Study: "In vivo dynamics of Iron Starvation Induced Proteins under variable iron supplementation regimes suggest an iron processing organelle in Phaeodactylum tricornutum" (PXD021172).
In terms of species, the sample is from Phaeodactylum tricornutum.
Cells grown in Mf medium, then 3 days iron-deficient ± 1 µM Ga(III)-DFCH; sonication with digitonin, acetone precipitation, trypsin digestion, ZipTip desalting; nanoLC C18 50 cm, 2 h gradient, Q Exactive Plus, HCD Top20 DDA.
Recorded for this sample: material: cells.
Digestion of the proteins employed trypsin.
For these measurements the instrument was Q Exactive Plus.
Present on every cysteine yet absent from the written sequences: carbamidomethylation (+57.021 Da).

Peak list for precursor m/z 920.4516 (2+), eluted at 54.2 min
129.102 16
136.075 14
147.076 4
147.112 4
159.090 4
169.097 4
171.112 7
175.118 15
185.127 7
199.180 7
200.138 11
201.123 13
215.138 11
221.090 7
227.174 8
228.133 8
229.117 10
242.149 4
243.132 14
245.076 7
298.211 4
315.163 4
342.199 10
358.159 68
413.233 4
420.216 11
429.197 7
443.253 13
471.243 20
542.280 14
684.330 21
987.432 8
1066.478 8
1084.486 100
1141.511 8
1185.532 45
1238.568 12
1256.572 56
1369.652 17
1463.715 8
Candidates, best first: unknown
Precursor neutral mass: 1838.889 Da